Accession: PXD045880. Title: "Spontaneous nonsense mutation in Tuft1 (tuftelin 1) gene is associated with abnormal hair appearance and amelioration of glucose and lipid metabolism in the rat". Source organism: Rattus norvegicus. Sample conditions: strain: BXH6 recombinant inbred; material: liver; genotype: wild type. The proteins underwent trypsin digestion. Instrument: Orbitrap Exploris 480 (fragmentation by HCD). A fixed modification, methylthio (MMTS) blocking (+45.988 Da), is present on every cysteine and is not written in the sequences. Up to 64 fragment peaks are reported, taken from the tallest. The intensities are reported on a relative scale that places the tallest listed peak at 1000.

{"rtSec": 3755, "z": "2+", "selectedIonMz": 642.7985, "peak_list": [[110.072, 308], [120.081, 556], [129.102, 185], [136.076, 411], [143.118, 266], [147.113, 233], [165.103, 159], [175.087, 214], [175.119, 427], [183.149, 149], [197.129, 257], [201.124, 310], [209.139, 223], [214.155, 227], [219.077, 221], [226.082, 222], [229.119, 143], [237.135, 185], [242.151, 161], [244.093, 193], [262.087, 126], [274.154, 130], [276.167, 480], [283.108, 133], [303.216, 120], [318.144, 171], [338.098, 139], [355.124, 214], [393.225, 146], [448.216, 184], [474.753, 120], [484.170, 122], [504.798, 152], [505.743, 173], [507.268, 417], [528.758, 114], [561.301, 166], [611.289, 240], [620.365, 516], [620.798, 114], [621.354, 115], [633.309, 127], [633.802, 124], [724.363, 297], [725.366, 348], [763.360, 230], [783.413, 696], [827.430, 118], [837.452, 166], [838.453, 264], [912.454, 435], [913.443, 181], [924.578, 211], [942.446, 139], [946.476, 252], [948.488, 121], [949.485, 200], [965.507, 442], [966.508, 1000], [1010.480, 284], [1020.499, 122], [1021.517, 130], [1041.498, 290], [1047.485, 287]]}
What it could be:
1) ENEEYLNFAR 99%
Mods: none; Chemical formula: C56H81N15O20; Calculated monoisotopic mass: 1283.5782 Da; Precursor mass error: +3.3 ppm; Species: Rattus norvegicus; Observed mass: 1283.582 Da; Stretches of unproven order: E1-N2, Y5-L6, F8-A9
Peak annotations:
783.413,y(6)
120.081,imm. F
912.454,y(7)
175.119,y(1)
507.268,y(4)
136.076,imm. Y
1041.498,y(8)
226.082,b(2)-H2O
355.124,b(3)-H2O
244.093,b(2)
448.216,y(7)-NH3(2+)
393.225,y(3)
484.170,b(4)-H2O